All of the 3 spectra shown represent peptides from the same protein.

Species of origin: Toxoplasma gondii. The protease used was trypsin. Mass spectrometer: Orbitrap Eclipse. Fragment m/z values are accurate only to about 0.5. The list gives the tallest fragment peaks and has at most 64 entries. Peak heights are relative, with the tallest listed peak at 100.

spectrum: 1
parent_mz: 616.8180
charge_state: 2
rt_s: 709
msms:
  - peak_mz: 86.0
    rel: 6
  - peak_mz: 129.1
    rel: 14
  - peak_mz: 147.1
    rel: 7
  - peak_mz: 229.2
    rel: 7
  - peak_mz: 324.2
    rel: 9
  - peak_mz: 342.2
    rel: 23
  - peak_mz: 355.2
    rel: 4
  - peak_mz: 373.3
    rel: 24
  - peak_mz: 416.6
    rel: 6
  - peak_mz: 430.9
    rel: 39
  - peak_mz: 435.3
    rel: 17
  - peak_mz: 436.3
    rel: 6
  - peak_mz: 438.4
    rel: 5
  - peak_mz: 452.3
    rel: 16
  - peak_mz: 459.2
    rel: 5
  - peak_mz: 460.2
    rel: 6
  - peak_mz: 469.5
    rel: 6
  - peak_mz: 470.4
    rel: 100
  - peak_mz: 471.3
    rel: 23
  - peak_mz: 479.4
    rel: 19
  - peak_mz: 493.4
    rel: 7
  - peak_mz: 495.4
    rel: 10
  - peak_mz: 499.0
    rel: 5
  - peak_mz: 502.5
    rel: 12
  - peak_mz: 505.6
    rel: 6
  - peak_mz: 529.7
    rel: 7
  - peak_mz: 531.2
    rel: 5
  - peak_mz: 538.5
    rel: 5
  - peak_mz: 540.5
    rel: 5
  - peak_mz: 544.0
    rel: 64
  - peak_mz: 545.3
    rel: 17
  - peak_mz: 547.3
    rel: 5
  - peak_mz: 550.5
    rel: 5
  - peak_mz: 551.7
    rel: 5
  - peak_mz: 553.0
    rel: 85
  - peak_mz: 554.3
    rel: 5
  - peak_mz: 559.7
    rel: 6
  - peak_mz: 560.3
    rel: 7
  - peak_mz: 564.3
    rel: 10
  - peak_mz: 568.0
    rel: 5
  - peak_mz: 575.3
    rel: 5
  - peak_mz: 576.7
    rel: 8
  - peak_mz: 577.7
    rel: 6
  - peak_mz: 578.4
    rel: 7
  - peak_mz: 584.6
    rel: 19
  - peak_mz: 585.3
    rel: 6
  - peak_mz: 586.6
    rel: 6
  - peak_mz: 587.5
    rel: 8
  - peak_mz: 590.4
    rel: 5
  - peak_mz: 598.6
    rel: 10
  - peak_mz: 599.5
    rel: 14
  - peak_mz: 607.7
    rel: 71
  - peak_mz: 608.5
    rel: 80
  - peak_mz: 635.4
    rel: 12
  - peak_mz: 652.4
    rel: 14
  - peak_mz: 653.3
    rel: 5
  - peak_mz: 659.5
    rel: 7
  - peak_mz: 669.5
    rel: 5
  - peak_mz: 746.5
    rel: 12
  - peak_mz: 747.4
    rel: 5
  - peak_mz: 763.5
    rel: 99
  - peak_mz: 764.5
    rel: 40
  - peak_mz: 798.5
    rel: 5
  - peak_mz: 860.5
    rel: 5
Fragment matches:
y4+	470.4
b6+	763.5
prec-H2O++	607.7
b9++	544.0
b6+ iso1	764.5
b7++	430.9
y3+	373.3
y4+ iso1	471.3
b8++	479.4
b3+	435.3
y4-H2O+	452.3
y6-NH3+	652.4
y1-H2O+ or a1+	129.1
b6-NH3+	746.5
b5+	635.4
y5+	598.6
b4+	564.3
y1+	147.1
b3+ iso1	436.3
b6-NH3+ iso1	747.4
y6-NH3+ iso1	653.3
y6+	669.5
y7+	798.5
b7+	860.5
b4-NH3+	547.3
y3-H2O+	355.2
Putative peptide: RYDEAKPPEK
Confidence in the match: 99%

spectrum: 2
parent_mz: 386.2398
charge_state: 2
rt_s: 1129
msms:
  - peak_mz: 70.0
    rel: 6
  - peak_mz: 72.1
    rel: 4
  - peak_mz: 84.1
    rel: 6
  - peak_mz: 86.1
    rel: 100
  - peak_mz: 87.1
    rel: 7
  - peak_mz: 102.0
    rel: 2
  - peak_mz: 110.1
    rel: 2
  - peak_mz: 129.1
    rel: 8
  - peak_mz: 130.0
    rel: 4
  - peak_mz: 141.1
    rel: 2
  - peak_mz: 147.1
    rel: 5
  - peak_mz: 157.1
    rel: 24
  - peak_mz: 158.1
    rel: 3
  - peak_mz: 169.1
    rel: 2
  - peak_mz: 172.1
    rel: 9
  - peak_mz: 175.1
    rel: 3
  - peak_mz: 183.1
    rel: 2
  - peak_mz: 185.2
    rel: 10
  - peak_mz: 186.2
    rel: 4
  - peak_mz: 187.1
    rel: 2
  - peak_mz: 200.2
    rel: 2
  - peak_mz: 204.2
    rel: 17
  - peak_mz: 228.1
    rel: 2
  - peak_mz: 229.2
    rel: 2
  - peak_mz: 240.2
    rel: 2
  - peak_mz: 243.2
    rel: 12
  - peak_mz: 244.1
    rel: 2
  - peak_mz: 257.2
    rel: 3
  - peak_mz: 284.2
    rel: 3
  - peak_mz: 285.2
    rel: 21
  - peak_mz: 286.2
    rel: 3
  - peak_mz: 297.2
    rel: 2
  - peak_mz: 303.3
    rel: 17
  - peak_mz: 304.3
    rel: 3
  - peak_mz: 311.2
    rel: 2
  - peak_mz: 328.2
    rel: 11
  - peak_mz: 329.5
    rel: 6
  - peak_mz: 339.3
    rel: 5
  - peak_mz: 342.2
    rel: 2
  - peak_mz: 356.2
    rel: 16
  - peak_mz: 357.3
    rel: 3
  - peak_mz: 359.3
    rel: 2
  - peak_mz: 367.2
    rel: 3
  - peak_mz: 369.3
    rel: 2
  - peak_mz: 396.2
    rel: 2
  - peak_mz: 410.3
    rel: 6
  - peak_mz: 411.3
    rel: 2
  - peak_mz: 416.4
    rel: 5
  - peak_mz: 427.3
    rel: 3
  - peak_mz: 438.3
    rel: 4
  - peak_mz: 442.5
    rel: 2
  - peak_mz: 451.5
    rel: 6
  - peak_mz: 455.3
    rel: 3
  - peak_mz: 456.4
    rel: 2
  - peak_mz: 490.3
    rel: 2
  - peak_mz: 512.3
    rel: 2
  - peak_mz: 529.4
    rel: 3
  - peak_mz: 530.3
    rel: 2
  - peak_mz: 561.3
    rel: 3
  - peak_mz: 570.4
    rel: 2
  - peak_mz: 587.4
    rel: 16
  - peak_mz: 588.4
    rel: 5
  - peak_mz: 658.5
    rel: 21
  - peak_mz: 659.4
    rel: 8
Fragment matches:
a2+	157.1
y7+	658.5
y3-H2O+	285.2
y2+	204.2
y3+	303.3
b4+	356.2
y6+	587.4
a4+	328.2
b2+	185.2
y7+ iso1	659.4
y1-H2O+	129.1
b4-NH3+	339.3
y6+ iso1	588.4
y1+	147.1
y4+	416.4
imm V	72.1
b4+ iso1	357.3
Putative peptide: LAGNLVGK
Confidence in the match: 99%

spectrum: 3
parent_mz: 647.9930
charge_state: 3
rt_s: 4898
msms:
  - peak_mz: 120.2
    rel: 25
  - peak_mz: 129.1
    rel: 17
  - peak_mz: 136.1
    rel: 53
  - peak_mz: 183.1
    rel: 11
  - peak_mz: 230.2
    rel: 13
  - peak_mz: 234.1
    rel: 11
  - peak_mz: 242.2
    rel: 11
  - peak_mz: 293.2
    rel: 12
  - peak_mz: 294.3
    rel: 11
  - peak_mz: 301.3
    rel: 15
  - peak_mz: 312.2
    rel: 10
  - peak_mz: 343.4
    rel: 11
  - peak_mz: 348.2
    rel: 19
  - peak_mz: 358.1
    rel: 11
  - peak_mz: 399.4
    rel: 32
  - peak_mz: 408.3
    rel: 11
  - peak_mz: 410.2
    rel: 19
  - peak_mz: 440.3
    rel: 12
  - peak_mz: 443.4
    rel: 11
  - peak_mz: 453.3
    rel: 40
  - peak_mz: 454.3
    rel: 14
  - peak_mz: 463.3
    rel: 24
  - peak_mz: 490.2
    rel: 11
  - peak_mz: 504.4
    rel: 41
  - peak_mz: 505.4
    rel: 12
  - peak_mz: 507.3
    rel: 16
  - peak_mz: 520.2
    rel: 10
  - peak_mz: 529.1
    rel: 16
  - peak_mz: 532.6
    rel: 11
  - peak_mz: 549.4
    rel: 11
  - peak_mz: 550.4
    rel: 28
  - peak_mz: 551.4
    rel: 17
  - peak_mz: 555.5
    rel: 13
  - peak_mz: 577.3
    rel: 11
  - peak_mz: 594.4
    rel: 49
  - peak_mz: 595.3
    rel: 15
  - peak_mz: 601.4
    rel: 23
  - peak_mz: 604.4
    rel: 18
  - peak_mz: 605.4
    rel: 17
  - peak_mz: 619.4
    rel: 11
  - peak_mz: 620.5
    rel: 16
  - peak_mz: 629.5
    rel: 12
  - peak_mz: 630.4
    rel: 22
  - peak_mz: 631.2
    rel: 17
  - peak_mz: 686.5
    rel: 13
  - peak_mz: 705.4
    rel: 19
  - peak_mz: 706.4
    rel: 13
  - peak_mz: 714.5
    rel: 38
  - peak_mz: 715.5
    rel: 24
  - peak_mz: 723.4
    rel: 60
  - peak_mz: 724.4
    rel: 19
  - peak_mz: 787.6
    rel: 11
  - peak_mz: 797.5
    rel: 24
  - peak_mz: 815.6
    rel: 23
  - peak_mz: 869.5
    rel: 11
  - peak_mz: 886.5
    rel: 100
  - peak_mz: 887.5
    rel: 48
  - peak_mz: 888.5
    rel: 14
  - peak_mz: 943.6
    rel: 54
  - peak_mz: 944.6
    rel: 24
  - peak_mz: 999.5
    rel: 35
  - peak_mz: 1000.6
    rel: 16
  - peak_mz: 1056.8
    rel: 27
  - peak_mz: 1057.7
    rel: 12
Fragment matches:
y7+	886.5
y6+	723.4
b8+	943.6
imm Y	136.1
y5+	594.4
y7+ iso1	887.5
b4+	504.4
b6+	714.5
y8+	999.5
b9+	1056.8
imm F	120.2
b8+ iso1	944.6
y4+	463.3
b7-H2O+	797.5
b5+	601.4
b7+	815.6
y6+ iso1	724.4
y3+	348.2
y6-H2O+	705.4
b9++	529.1
y8+ iso1	1000.6
y5+ iso1	595.3
b5++	301.3
a6+	686.5
b4+ iso1	505.4
b9+ iso1	1057.7
y2+	234.1
b2+	242.2
b6++	358.1
b7++	408.3
y5-NH3+	577.3
Putative peptide: KLDFPLTQLYEMDNSK
Confidence in the match: 99%

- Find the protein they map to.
  CAAX prenyl protease (TGME49_221170, A0A125YGE3).

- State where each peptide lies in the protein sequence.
  RYDEAKPPEK (40-49), LAGNLVGK (99-106), KLDFPLTQLYEMDNSK (235-250).

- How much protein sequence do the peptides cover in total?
  Covered residues: 34/432 (8%).